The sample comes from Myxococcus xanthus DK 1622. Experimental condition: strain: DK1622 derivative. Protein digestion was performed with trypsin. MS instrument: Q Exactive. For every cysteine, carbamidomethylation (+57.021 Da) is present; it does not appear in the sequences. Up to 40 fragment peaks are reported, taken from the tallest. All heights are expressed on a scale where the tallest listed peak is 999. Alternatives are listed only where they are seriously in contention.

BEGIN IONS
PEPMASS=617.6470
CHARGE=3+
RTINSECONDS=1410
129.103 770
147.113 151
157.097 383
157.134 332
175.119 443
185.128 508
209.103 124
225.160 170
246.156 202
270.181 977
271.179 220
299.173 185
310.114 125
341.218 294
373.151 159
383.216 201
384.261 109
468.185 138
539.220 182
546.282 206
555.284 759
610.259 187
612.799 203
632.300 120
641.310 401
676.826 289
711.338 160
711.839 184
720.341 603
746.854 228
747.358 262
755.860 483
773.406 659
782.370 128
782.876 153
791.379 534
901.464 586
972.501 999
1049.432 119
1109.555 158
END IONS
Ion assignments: y1 +R = 175.119, y2 +A = 246.156, y3 +H = 383.216, y4 +Y = 546.282, y7 +GVA = 773.406, y8 +Q = 901.464, y9 +A = 972.501, y10 +H = 1109.555, y10(2+) = 555.284, y11(2+) +N(+0.98) = 612.799, y12(2+) +G = 641.310, y13(2+) +A = 676.826, y14(2+) +S = 720.341, y15(2+) +A = 755.860, y16(2+) +A = 791.379, b2 +GV = 157.097, b3 +I = 270.181, b4 +A = 341.218, y14-H2O(2+) = 711.338, y15-H2O(2+) = 746.854, y16-H2O(2+) = 782.370, a2 = 129.103, IA-CO internal = 157.134, IA internal = 185.128, HA internal = 209.103, GN(+0.98)H internal = 310.114, y14-H2O(2+)+i = 711.839, y15-H2O(2+)+i = 747.358, y16-H2O(2+)+i = 782.876
Likeliest peptide: GVIAASAGN(+0.98)HAQGVAYHAR (very high, 99%)
Theoretical neutral mass: 1849.9183 Da | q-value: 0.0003